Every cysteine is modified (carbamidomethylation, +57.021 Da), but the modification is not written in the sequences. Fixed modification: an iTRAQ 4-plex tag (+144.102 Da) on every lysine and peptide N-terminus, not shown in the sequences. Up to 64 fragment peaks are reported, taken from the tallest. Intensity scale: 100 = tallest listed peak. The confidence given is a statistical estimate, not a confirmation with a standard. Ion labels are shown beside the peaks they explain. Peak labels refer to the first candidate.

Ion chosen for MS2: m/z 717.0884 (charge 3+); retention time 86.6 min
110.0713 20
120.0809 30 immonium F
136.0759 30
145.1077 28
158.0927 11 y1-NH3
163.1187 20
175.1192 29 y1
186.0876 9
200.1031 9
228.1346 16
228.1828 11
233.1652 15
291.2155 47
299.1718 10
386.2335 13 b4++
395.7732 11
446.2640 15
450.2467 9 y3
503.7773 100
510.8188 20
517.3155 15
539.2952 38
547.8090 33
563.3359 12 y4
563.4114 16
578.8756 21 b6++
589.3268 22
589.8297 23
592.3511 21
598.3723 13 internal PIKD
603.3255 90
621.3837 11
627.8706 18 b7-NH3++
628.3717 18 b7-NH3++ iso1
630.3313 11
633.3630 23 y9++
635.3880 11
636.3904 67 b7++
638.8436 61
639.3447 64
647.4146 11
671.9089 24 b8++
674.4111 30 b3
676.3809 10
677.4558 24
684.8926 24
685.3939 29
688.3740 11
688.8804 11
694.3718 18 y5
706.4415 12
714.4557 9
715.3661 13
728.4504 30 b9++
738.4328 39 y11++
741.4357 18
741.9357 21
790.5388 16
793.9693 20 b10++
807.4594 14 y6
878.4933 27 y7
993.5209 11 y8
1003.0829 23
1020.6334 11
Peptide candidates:
1. KQEPIKDALMLFQR (prob. 99%)
Modifications: only the fixed ones
Calculated monoisotopic mass: 2148.2455 Da
Precursor error: -1.0 ppm
Matched intensity: 32%
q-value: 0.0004
Protein match: Caspase-8 (CASP8, Q14790)
Position in protein: 34-47
Residues the ladder does not order: K1-E3, F12-Q13

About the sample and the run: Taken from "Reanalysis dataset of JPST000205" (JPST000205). Taxon: Homo sapiens. Recorded for this sample: strain: HCT116; material: cells; health: colorectal cancer; itraq mix: metastatic clone (116, 117) vs non-metastatic parent clone (114, 115). The digesting enzyme was trypsin. The instrument in this experiment was LTQ Orbitrap Velos.